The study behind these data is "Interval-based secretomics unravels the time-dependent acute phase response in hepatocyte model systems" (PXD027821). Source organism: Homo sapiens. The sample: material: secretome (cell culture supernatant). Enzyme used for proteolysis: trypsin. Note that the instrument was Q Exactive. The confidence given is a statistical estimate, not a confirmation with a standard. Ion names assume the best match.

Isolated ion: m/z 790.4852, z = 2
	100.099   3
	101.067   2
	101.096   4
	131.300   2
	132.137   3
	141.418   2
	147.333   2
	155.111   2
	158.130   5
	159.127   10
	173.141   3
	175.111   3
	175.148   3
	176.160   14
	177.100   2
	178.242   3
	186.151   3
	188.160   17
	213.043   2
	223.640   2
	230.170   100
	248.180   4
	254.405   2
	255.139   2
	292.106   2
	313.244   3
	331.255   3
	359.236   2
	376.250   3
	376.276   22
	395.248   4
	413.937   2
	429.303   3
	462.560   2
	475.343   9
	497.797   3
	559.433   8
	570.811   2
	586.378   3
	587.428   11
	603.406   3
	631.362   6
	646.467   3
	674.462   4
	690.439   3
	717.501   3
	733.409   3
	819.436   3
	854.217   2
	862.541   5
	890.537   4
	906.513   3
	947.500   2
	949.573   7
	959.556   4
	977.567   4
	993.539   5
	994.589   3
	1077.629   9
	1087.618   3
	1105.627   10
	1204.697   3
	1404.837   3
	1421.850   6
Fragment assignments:
376.28  y1
475.34  y2
603.41  y3
690.44  y4
906.51  y6
993.54  y7
587.43  b1
674.46  b2
890.54  b4
977.57  b5
1105.63  b6
1204.70  b7
586.38  y3-NH3
959.56  b5-H2O
1087.62  b6-H2O
559.43  a1
646.47  a2
862.54  a4
949.57  a5
1077.63  a6
230.17  cleaved tag
Suggested sequence: [TMT6plex]-K[TMT6plex]SDTSQVK[TMT6plex]
Assignment confidence: firm, 99%
PTMs: a TMT 6/10/11-plex tag on the N-terminus, a TMT 6/10/11-plex tag on K1 and a TMT 6/10/11-plex tag on K8; Molecular formula: C60[13C]12H125N14[15N]3O21; Theoretical neutral mass: 1578.9550 Da; Error: +0.6 ppm; Explained intensity: 59%; Bonds covered: 6 of 7; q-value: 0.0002; Protein: Cation-independent mannose-6-phosphate receptor (IGF2R, P11717)